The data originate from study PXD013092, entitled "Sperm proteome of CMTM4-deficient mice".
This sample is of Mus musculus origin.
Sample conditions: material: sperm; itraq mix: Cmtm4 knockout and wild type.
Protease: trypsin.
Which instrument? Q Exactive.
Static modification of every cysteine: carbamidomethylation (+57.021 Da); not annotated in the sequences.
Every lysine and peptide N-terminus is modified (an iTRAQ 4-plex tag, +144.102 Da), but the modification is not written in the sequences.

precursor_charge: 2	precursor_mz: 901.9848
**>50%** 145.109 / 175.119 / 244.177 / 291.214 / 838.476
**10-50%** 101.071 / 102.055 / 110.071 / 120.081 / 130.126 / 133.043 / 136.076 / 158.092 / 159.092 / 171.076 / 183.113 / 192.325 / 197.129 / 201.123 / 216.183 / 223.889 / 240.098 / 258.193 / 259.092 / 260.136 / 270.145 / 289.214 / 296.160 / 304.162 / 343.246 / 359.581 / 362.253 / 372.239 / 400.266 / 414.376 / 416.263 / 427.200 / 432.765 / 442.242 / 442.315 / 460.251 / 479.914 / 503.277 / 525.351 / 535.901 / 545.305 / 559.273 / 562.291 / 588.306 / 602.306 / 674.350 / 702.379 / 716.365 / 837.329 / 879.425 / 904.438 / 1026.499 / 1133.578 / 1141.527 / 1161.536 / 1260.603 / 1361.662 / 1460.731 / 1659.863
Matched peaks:
175.119	y1 +R
416.263	y3 +LQ
545.305	y4 +E
674.350	y5 +E
904.438	y7 +TE
1161.536	y9 +EQ
1260.603	y10 +V
1361.662	y11 +T
1460.731	y12 +V
244.177	b1 +V
343.246	b2 +V
442.315	b3 +V
158.092	y1-NH3
525.351	b4-H2O
216.183	a1
101.071	imm(Q)
102.055	imm(E)
145.109	tag ion
Proposed sequence: VVVTVEQTEEELQR
Assignment confidence: 0.99
Formula: C74[13C]3H131N20[15N]O28 | Calculated mass: 1801.9543 Da | Share of listed intensity explained: 41% | Cleavages seen: 10 of 13 | Protein: Serine palmitoyltransferase 1 (Sptlc1, O35704) | Organism: Mus musculus